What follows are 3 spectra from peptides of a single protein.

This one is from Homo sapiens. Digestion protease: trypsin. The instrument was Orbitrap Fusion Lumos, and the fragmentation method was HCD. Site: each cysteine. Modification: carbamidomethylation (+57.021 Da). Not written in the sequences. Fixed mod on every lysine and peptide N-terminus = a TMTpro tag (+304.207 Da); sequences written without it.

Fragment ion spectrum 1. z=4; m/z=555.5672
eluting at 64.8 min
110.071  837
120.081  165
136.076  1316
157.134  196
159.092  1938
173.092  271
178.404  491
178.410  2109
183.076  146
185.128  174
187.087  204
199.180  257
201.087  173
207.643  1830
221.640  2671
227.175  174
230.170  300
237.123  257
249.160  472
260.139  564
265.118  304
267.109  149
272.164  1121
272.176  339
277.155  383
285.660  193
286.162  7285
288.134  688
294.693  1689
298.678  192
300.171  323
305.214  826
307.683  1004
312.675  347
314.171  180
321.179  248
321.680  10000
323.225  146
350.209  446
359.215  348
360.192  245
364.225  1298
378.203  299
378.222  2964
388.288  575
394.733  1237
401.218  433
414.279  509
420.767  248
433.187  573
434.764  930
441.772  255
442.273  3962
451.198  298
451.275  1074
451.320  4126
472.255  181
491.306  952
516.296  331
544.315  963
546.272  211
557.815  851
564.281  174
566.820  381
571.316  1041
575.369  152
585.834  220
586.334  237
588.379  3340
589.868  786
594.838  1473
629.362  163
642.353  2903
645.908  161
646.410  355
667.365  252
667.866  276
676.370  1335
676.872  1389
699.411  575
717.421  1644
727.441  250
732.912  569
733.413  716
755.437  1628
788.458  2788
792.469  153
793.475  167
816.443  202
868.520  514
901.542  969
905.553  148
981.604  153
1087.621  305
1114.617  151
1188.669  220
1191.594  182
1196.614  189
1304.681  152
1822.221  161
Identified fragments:
mz,ion
321.680,b3++
286.162,b2++
451.320,y1
442.273,b1
588.379,y2
378.222,b4++
642.353,b3
788.458,y4
221.640,b1++
159.092,imm W
294.693,y2++
717.421,y3
755.437,b4
594.838,y7++
676.872,y8++ isotope
676.370,y8++
136.076,imm Y
394.733,y4++
451.275,y5++
571.316,b2
901.542,y5
544.315,y6++
434.764,b5++
557.815,b7-H2O++
110.071,imm H
305.214,whole tag
733.413,y9++ isotope
288.134,int. TW
699.411,y3-H2O
433.187,int. YTW-H2O
732.912,y9++
260.139,int. TW-CO
868.520,b5
414.279,a1
350.209,y3-H2O++
401.218,int. TWL
277.155,b2-H2O++
566.820,b7++
359.215,y3++
312.675,b3-H2O++
272.176,int. WL-CO
516.296,b6++
300.171,int. WL
1087.621,y6
265.118,int. YT
378.203,int. LYT
451.198,int. YTW
667.866,y8-H2O++ isotope
173.092,int. EA-CO
199.180,int. LL-CO
237.123,int. YT-CO
667.365,y8-H2O++
727.441,a4
360.192,int. LYT-H2O
586.334,y7-H2O++ isotope
585.834,y7-H2O++
1188.669,y7
816.443,b11++
157.134,int. AL-CO
472.255,int. TWLA
314.171,int. EAL
185.128,int. AL
564.281,int. LYTW
227.175,int. LL
201.087,int. EA
1114.617,b7-H2O
267.109,int. EH
183.076,int. EA-H2O
Suggested sequence: HEALLYTWLAEHK (very strong)

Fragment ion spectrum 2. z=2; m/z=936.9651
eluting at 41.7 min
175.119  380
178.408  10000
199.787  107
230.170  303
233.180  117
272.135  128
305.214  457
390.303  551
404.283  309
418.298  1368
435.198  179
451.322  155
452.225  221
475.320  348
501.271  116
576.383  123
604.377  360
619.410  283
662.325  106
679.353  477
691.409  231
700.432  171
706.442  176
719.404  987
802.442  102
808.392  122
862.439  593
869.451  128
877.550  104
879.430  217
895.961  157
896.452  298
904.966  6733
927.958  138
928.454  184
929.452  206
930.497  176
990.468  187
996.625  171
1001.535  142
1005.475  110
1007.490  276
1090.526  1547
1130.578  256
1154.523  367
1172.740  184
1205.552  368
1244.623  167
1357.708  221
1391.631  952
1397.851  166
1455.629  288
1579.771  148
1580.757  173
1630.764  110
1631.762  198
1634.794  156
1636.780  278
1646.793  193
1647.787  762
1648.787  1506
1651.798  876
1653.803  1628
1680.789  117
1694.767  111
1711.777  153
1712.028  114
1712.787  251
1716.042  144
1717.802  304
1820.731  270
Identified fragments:
mz,ion
904.966,precursor-CH4SO++
1090.526,y9-CH4SO
418.298,b1
719.404,b3
1391.631,y11-CH4SO
390.303,a1
679.353,y5
305.214,whole tag
175.119,y1
1205.552,y10-CH4SO
1154.523,y9
604.377,b2
1455.629,y11
1007.490,y8
1130.578,b7-CH4SO
691.409,a3
452.225,y3
1357.708,b9-CH4SO
879.430,y7
990.468,y8-NH3
928.454,precursor-NH3++
435.198,y3-NH3
930.497,b5-CH4SO
1244.623,b8-CH4SO
1001.535,b6-CH4SO
927.958,precursor-H2O++
272.135,y2-NH3
576.383,a2
808.392,y6
1680.789,b11-H2O
662.325,y5-NH3
802.442,b4-CH4SO
Suggested sequence: LWDM(+15.99)QAENIYNR (very strong)

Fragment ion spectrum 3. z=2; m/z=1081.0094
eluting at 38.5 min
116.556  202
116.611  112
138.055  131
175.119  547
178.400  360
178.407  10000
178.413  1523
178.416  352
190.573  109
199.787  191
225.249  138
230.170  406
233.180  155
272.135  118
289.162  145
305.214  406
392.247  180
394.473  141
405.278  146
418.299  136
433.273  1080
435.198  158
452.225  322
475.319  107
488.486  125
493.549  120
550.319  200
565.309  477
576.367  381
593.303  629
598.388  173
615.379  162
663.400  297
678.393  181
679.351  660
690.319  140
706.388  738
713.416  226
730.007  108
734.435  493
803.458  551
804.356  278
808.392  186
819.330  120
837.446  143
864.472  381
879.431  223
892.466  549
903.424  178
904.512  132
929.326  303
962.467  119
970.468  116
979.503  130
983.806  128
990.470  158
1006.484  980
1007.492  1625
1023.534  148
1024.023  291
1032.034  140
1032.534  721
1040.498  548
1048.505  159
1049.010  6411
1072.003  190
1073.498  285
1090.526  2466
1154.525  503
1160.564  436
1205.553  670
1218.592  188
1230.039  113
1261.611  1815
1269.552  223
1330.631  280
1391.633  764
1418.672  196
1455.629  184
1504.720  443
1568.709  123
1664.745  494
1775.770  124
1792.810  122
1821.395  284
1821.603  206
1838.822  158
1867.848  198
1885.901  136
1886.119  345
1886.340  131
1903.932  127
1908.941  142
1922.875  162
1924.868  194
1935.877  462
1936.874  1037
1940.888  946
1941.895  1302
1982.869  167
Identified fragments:
mz,ion
1049.010,precursor-CH4SO++
1090.526,y9-CH4SO
1007.492,b5
433.273,b1
1391.633,y11-CH4SO
706.388,b3
1205.553,y10-CH4SO
679.351,y5
593.303,b2
892.466,b4
175.119,y1
1154.525,b6
1664.745,y13-CH4SO
565.309,y4
1504.720,y12-CH4SO
305.214,whole tag
864.472,a4
452.225,y3
879.431,y7
1269.552,y10
1418.672,b9-CH4SO
1072.003,precursor-H2O++
1218.592,b7-CH4SO
808.392,y6
1455.629,y11
678.393,a3
435.198,y3-NH3
990.470,b5-NH3
405.278,a1
289.162,y2
979.503,a5
1568.709,y12
272.135,y2-NH3
Suggested sequence: QCLWDM(+15.99)QAENIYNR (very strong)

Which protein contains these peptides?
Cytoplasmic dynein 1 heavy chain 1 (DYNC1H1, Q14204).